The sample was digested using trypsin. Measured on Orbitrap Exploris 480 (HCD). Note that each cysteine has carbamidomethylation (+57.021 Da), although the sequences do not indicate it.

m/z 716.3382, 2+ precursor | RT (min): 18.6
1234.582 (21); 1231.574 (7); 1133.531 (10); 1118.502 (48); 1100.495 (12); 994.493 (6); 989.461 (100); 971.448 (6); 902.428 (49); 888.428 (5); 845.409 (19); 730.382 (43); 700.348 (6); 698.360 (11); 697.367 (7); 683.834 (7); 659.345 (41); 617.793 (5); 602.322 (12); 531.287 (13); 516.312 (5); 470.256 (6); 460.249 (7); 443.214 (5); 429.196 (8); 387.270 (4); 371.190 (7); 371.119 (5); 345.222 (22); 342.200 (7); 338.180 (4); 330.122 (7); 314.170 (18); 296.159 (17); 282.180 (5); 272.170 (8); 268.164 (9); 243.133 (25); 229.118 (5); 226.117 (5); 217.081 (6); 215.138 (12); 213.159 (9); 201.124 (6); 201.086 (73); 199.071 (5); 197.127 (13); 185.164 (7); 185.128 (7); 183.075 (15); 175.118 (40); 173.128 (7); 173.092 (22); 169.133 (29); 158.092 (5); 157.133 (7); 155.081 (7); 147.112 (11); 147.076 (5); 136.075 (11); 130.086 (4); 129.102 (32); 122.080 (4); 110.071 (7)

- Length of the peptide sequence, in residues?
  It contains 15 residues.

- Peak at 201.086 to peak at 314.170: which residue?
  Here the gap is 113.084, a match for leucine or isoleucine (L/I) with its residue mass of 113.084.

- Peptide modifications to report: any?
  The answer is no.

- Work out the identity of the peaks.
  157.13,internal AL-CO
158.09,y1-NH3
173.09,a2
175.12,y1
183.08,b2-H2O
185.13,internal AL
199.07,internal ES-H2O
201.09,b2
215.14,internal LE-CO
217.08,internal ES
243.13,internal LE
296.16,b3-H2O
314.17,b3
345.22,y3
443.21,b4
460.25,y4
531.29,y5
602.32,y6
659.35,y7
730.38,y8
845.41,y9
902.43,y10
971.45,y11-H2O
989.46,y11
1100.50,y12-H2O
1118.50,y12

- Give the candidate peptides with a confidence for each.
  EALESGDAGAADAVR - almost certain, 99%

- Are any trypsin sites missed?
  No site was missed.